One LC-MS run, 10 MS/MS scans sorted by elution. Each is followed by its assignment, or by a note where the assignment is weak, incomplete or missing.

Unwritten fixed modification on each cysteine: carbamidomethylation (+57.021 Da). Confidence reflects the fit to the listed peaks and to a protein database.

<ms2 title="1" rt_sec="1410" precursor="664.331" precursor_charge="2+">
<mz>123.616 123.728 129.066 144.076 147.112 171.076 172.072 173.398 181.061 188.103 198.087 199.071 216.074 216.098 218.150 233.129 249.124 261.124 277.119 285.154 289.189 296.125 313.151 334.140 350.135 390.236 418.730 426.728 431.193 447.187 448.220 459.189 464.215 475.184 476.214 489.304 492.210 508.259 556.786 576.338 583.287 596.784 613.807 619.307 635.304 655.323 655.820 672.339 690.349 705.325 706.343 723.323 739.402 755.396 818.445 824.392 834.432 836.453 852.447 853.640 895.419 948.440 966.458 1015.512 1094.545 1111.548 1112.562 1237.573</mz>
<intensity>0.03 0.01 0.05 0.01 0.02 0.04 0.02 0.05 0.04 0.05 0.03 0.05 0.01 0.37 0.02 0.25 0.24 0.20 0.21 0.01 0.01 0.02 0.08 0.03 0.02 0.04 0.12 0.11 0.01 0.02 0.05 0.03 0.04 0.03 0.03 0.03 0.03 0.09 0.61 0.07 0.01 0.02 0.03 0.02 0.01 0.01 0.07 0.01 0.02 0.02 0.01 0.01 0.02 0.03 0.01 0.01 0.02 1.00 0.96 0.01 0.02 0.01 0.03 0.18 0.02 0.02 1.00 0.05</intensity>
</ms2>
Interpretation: TNPYP[Oxidation]YSVTAAK
Confidence in the match: 0.70
Alternatives: another sequence or form 0.30
Annotation:
- y1, 147.11
- a2, 188.10
- b2-18, 198.09
- b2-17, 199.07
- b2, 216.10
- y2, 218.15
- internal-PY-28, 233.13
- internal-YP[Oxidation]-28, 249.12
- internal-PY, 261.12
- internal-YP[Oxidation], 277.12
- a3, 285.15
- y3, 289.19
- b3-17, 296.13
- b3, 313.15
- y4, 390.24
- y8(2+), 426.73
- a4, 448.22
- b4-17, 459.19
- b4, 476.21
- y5, 489.30
- y9(2+), 508.26
- y10(2+), 556.79
- y6, 576.34
- y11(2+), 613.81
- internal-P[Oxidation]YSVTA, 635.30
- precursor-18(2+), 655.32
- precursor-17(2+), 655.82
- y7, 739.40
- y8-18, 834.43
- y8, 852.45
- y9, 1015.51
- y10-18, 1094.55
- y10, 1112.56

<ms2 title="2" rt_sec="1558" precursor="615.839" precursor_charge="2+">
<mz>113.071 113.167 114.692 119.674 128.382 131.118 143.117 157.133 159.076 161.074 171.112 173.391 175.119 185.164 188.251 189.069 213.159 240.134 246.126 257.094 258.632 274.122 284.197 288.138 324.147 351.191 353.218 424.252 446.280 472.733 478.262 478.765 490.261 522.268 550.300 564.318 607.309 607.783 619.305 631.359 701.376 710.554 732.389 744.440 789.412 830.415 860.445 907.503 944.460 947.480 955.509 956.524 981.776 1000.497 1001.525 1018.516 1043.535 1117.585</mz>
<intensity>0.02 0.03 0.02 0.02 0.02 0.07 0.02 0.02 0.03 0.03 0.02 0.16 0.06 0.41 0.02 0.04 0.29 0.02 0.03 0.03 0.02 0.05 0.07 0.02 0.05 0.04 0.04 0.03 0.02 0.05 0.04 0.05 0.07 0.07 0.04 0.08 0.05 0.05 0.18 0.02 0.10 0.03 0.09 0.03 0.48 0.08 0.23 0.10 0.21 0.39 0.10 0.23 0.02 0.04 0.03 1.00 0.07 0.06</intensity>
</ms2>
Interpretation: LVASAGIEEVSR
Confidence in the match: 0.99
Monoisotopic mass: 1229.6616 Da | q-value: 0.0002 | Peptide ends: one end was not made by the enzyme
Annotation:
- internal-VA-28, 143.12
- internal-AS, 159.08
- internal-VA, 171.11
- y1, 175.12
- a2, 185.16
- b2, 213.16
- b3, 284.20
- b4-18, 353.22
- b5-18, 424.25
- y4, 490.26
- y5, 619.31
- y6, 732.39
- y7, 789.41
- y8, 860.45
- y9, 947.48
- y10-18, 1000.50
- y10, 1018.52
- y11, 1117.59

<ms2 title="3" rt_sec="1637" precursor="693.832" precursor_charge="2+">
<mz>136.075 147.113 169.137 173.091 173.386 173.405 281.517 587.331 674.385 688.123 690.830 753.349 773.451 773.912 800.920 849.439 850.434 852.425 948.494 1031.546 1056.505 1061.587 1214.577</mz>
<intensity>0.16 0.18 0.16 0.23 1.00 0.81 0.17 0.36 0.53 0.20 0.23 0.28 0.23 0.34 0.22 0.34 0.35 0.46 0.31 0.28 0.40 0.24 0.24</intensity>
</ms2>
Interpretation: TASAGFVN[Deamidated]MTATSK
Confidence in the match: 0.80
Alternatives: another sequence or form 0.20
Annotation:
- y1, 147.11
- b2, 173.09
- y7, 753.35
- y8, 852.43
- y10, 1056.51
- y12, 1214.58

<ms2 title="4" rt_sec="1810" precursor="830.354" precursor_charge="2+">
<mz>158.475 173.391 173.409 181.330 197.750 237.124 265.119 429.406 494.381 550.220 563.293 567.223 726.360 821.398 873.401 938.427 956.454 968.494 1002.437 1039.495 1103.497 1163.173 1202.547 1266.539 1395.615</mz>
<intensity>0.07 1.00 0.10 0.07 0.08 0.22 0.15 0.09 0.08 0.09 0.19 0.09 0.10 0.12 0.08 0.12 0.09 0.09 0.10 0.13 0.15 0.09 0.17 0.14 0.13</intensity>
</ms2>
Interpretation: TYEYTEM[Oxidation]YPGFSR
Confidence in the match: 0.99
Monoisotopic mass: 1658.6923 Da | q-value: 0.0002 | Peptide ends: one end was not made by the enzyme
Annotation:
- a2, 237.12
- b2, 265.12
- y5, 563.29
- y6, 726.36
- y7, 873.40
- y8, 1002.44
- y9, 1103.50
- y10-64, 1202.55
- y10, 1266.54
- y11, 1395.62

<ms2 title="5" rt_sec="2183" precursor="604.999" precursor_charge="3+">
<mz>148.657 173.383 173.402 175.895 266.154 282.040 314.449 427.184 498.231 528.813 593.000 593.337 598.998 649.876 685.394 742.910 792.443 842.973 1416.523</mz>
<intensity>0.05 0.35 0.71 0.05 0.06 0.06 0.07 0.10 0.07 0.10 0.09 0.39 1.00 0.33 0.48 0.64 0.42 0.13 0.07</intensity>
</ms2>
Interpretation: QTVDALQ[Deamidated]LEIQELRR
Confidence in the match: 0.85
Alternatives: QTVDALQLEIQ[Deamidated]ELRR 0.10
The site of the modification is ambiguous.
Monoisotopic mass: 1811.9741 Da | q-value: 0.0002
Annotation (best match):
- b4-17, 427.18
- y8(2+), 528.81
- y9(2+), 593.34
- precursor-18(3+), 599.00
- y10(2+), 649.88
- y11(2+), 685.39
- y12(2+), 742.91
- y13(2+), 792.44
- y14(2+), 842.97

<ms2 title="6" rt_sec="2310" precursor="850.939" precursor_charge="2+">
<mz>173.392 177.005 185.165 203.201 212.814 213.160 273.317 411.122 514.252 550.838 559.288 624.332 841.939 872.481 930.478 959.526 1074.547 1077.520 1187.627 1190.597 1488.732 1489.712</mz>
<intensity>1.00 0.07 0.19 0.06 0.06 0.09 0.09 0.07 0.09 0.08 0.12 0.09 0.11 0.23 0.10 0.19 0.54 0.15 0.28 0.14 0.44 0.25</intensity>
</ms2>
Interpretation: VIGDEIDSGLDIDALR
Confidence in the match: 0.90
Monoisotopic mass: 1699.8628 Da | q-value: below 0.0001 | Peptide ends: one end was not made by the enzyme
Annotation:
- a2, 185.17
- b2, 213.16
- b5, 514.25
- precursor-18(2+), 841.94
- y8, 872.48
- y9, 959.53
- y10, 1074.55
- y11, 1187.63
- y14, 1488.73

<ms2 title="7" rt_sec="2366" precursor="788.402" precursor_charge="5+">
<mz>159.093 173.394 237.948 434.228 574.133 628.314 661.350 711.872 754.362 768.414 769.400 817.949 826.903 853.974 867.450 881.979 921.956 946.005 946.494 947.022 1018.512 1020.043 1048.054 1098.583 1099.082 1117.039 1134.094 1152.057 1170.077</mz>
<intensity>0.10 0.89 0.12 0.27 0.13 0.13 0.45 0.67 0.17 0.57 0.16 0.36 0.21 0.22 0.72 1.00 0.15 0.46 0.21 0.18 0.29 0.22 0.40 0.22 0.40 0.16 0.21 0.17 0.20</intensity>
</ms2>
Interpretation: HRFDPTIPAFGSWSAATGFQGAVLTGTTRPVYVDGTR selected as M+1
Confidence in the match: 0.90
Monoisotopic mass: 3935.9707 Da | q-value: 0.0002
Annotation:
- immonium W, 159.09
- b7(2+), 434.23
- y12(2+), 661.35
- y13(2+), 711.87
- b6, 754.36
- y14(2+), 768.41
- y15(2+), 817.95
- b15-18(2+), 826.90
- b7, 867.45
- y17(2+), 881.98
- b17(2+), 921.96
- y18(2+), 946.01
- b8-18, 946.49
- b9-17, 1018.51
- y20(2+), 1048.05
- y21(2+), 1098.58
- y21(2+) 13C, 1099.08
- y22(2+), 1134.09
- b22(2+), 1152.06

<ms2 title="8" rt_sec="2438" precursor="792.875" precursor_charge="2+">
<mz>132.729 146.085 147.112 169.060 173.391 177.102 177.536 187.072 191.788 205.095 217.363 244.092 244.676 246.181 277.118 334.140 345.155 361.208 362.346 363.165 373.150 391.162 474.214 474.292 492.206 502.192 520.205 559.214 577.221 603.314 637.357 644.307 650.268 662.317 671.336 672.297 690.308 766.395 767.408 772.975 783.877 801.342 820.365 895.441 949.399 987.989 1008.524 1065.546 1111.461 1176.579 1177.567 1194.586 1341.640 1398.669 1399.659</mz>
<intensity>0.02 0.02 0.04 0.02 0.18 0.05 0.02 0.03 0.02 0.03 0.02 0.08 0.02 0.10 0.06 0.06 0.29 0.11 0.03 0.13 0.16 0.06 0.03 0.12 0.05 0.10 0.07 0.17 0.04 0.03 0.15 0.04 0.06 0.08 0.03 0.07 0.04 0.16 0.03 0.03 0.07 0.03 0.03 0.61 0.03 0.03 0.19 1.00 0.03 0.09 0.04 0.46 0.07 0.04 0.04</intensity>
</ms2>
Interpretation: EGGFEGIQ[Deamidated]EYLDVK
Confidence in the match: 0.99
Monoisotopic mass: 1583.7355 Da | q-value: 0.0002
Annotation:
- y1, 147.11
- b2-18, 169.06
- internal-GF-28, 177.10
- b2, 187.07
- internal-GF, 205.10
- b3, 244.09
- y2, 246.18
- internal-FE, 277.12
- internal-GFE, 334.14
- y3, 361.21
- a4, 363.17
- b4-18, 373.15
- b4, 391.16
- y4, 474.29
- a5, 492.21
- b5-18, 502.19
- b5, 520.21
- b6-18, 559.21
- b6, 577.22
- y5, 637.36
- a7, 662.32
- y11(2+), 671.34
- b7-18, 672.30
- b7, 690.31
- y6, 766.40
- precursor-18(2+), 783.88
- b8-18, 801.34
- y7, 895.44
- y8, 1008.52
- y9, 1065.55
- b10, 1111.46
- y10-18, 1176.58
- y10-17, 1177.57
- y10, 1194.59
- y11, 1341.64
- y12, 1398.67

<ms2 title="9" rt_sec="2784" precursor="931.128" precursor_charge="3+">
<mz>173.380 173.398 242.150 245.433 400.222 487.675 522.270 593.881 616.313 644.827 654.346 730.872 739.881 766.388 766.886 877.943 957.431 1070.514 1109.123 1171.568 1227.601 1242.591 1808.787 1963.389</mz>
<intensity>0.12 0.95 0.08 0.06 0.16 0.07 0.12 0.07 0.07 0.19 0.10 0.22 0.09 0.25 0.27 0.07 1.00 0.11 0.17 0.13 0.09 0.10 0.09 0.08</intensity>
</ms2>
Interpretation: LQGTPIFSMMTVATAATLPSSHISQSD
Confidence in the match: 0.60
Alternatives: another sequence or form 0.40
Annotation:
- b2, 242.15
- b4, 400.22
- internal-PSSHI, 522.27
- y9, 957.43
- y10, 1070.51
- y11, 1171.57
- y12, 1242.59

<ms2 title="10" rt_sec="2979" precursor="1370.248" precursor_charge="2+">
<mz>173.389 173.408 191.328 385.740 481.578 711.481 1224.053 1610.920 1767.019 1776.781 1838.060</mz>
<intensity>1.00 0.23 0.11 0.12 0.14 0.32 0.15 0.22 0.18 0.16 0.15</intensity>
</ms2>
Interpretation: SSQQVLMQAGVGMLSQAQALPQLILK
Confidence in the match: 0.60
Alternatives: another sequence or form 0.40
Annotation:
- y6, 711.48
- y15, 1610.92
- y17, 1767.02
- y18, 1838.06

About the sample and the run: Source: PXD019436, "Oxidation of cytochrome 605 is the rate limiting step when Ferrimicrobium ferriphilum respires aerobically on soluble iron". Derived from Ferrimicrobium acidiphilum DSM 19497. Recorded for this sample: run type: fraction series; strain: DSM 19497; material: cells; fraction: basic reverse phase fraction 07. Cleavage enzyme: trypsin. Note that the data were acquired on Orbitrap Fusion with HCD fragmentation.